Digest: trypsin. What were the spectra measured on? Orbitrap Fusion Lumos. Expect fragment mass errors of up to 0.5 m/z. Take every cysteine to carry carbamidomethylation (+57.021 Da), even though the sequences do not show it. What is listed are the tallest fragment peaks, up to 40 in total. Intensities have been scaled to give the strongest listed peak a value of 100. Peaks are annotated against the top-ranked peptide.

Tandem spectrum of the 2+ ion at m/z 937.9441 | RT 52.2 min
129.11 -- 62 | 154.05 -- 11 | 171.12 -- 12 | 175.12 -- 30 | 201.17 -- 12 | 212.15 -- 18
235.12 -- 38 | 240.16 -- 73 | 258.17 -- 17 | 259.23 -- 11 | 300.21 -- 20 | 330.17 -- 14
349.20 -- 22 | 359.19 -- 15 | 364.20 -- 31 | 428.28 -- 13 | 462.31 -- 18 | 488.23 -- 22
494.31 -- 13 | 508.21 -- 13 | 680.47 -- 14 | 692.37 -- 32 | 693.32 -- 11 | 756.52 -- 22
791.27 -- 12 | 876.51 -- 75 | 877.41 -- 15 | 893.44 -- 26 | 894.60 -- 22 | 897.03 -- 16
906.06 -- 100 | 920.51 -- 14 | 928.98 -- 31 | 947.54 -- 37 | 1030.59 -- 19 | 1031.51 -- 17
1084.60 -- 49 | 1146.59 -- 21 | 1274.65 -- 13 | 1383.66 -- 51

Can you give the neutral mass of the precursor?
The m/z less the proton mass (1.00728), all multiplied by 2, is 1873.874 Da.

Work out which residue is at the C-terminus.
Arginine, R.

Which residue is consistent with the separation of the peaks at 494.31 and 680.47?
For a gap of 186.16, the match is tryptophan (W), with residue mass 186.08.

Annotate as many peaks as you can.
175.12 y1, 235.12 b2, 364.20 b3, 494.31 y4, 680.47 y5, 692.37 y12++, 756.52 y13++, 791.27 b7, 876.51 y7, 877.41 y7 isotope, 928.98 precursor-H2O++, 947.54 y8, 1084.60 y9, 1383.66 y12

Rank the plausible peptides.
1. SM(ox)EKPSDHAPVWATFR | 99%

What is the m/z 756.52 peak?
Ion: y13++. m/z: 756.52. Corresponds to the last 13 residues (KPSDHAPVWATFR), charge 2+.

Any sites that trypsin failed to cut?
No missed cleavages.

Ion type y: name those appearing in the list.
y1, y4, y5, y7, y8, y9, y12 and y13.

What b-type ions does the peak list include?
b2, b3 and b7.